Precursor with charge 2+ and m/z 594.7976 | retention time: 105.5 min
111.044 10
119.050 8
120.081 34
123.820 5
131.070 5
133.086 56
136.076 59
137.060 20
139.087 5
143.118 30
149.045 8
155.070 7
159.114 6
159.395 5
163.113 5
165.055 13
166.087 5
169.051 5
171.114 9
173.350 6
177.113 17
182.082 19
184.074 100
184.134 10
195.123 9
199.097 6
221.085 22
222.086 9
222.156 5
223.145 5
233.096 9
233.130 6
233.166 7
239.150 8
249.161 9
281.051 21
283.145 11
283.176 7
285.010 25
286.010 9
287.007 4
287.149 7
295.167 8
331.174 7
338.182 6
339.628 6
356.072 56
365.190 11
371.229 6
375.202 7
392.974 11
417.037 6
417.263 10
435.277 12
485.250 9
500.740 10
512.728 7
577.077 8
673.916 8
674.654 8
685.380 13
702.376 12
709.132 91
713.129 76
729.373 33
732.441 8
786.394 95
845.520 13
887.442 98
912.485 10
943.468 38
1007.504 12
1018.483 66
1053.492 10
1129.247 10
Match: GIMTGPFFRY (secure, 99%)
Formula: C57H81N13O13S
Backbone bonds with an ion: 7 of 9
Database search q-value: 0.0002
Protein: Membrane-bound acylglycerophosphatidylinositol O-acyltransferase MBOAT7 (MBOAT7, Q96N66)
Peak assignments: y7 887.442; y6 786.394; y8 1018.483; Imm-Y 136.076; Imm-F 120.081; y5 729.373; a2 143.118; y1 182.082; b9 1007.504; y5 2+ 365.190; y8-H2O 2+ 500.740; y3 485.250; b2 171.114; y2 338.182

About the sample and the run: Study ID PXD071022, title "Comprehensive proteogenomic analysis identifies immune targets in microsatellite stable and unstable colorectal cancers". This sample is of Homo sapiens origin. Recorded for this sample: material: primary tumor tissue (colon); clinical group: gastrointestinal stromal tumor; extract: HLA class I peptides (W6/32 immunoprecipitation). Measurement was carried out with no protease digestion. MS used: Orbitrap Ascend.